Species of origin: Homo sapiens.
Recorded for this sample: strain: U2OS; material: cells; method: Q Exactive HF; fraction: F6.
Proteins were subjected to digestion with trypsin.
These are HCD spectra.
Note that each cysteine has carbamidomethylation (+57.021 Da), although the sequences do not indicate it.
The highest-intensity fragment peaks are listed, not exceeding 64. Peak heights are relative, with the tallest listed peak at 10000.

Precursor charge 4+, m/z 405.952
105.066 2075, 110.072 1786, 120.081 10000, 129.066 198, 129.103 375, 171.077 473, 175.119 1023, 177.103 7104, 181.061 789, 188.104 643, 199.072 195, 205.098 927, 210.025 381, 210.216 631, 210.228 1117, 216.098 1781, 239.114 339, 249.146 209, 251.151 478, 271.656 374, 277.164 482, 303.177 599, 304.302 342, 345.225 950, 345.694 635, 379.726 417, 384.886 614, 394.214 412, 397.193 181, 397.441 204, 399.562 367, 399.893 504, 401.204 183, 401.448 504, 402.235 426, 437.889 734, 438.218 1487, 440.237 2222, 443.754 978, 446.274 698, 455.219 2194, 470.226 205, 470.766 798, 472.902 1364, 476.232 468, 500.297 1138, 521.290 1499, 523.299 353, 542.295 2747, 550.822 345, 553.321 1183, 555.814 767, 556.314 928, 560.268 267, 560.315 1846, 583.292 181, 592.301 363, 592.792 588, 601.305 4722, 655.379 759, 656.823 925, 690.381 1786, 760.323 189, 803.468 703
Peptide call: GFSQCTHLHIHQR (99%)
Modified residues: only the fixed ones
Molecular formula: C69H105N25O19S
Calculated monoisotopic mass: 1619.7739 Da
Intensity explained: 61%
Protein match: Zinc finger protein 285 (ZNF285, Q96NJ3)
Location: 436-448
Organism: Homo sapiens
Observed mass: 1619.779 Da
Residues whose order the peaks leave open: G1-F2, S3-Q4
Ion assignments:
175.119 → y1
303.177 → y2
440.237 → y3
553.321 → y4
277.164 → y4++
690.381 → y5
345.694 → y5++
803.468 → y6
402.235 → y6++
470.766 → y7++
521.290 → y8++
601.305 → y9++
401.204 → y9+++
472.902 → y11+++
205.098 → b2
592.301 → y9-H2O++
592.792 → y9-NH3++
656.823 → y10-NH3++
177.103 → a2
401.448 → p-H2O++++
188.104 → internal SQ-CO
216.098 → internal SQ
239.114 → internal TH
251.151 → internal HL
110.072 → immonium H
120.081 → immonium F